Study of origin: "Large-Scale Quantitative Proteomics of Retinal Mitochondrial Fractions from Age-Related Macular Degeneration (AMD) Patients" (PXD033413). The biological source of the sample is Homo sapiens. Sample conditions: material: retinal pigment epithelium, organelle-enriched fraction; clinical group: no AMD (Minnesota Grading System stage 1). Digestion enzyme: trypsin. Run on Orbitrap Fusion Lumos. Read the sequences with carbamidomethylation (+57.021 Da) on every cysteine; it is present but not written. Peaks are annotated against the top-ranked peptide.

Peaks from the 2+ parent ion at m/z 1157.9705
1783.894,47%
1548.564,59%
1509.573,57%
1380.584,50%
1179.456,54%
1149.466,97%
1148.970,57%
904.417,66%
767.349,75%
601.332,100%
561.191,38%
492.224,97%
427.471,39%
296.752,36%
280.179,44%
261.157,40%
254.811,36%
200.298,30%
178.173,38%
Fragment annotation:
  261.157 y2
  492.224 y4
  767.349 b6
  904.417 b7
  1179.456 b9
  1509.573 b12
  1148.970 prec-H2O(2+)
  1149.466 prec-NH3(2+)
Candidate peptides:
1. LLCENHHCDSNEWQCANK | 90%
Chemical formula: C93H139N31O33S3 | Error: -2.1 ppm | Explained intensity: 51% | Taxon: Homo sapiens | Neutral mass: 2313.926 Da